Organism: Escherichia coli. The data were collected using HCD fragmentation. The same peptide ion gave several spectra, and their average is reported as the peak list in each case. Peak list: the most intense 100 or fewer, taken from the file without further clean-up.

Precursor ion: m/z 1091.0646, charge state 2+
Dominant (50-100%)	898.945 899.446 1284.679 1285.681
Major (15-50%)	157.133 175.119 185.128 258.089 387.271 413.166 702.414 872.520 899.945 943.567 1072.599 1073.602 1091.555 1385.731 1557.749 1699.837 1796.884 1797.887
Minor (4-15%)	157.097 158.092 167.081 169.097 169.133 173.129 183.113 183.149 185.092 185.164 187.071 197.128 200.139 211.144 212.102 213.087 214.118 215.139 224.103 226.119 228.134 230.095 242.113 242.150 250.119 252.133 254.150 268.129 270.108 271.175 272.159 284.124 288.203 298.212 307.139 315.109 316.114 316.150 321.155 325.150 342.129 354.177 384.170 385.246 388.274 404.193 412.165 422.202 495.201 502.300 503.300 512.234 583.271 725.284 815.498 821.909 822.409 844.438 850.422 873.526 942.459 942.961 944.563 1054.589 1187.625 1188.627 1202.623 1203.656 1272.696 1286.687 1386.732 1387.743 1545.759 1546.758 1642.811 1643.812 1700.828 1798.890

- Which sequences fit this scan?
  IAISPGPC(cam)TPDEAGISLDVIR
Confidence: 99%

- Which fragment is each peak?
  175.119 y1 +R, 288.203 y2 +I, 387.271 y3 +V, 502.300 y4 +D, 702.414 y6 +SL, 815.498 y7 +I, 872.520 y8 +G, 1072.599 y10 +EA, 1187.625 y11 +D, 1284.679 y12 +P, 1385.731 y13 +T, 1545.759 y14 +C(cam), 1642.811 y15 +P, 821.909 y15 2+, 1699.837 y16 +G, 850.422 y16 2+, 1796.884 y17 +P, 898.945 y17 2+, 942.459 y18 2+ +S, 185.128 b2 +IA, 298.212 b3 +I, 385.246 b4 +S, 158.092 y1-NH3, 271.175 y2-NH3, 1054.589 y10-H2O, 157.133 a2, 157.097 int SP-CO, 167.081 int SP-H2O, 185.092 int SP, 213.087 int PD, 224.103 int SPG-H2O, 230.095 int PC(cam)-CO, 242.113 int SPG, 242.150 int AGI, 252.133 int PGP, 254.150 int AIS-H2O, 258.089 int PC(cam), 272.159 int AIS, 315.109 int GPC(cam), 316.114 int DEA, 316.150 int SLD, 342.129 int PDE, 412.165 int PGPC(cam), 413.166 int PDEA, 583.271 int PDEAGI, 388.274 y3 13C, 503.300 y4 13C, 822.409 y15 2+ 13C, 873.526 y8 13C, 899.446 y17 2+ 13C, 899.945 y17 2+ 13C2, 942.961 y18 2+ 13C, 1073.602 y10 13C, 1188.627 y11 13C, 1285.681 y12 13C, 1286.687 y12 13C2, 1386.732 y13 13C, 1387.743 y13 13C2, 1546.758 y14 13C, 1643.812 y15 13C, 1700.828 y16 13C, 1797.887 y17 13C, 1798.890 y17 13C2

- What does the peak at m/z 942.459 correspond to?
  The peak at m/z 942.459 comes from y18 2+, that is, the last 18 residues (SPGPCTPDEAGISLDVIR), charge 2+.

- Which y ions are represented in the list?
  y1, y2, y3, y4, y6, y7, y8, y10, y11, y12, y13, y14, y15, y16, y17 and y18.

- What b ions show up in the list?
  b2, b3 and b4.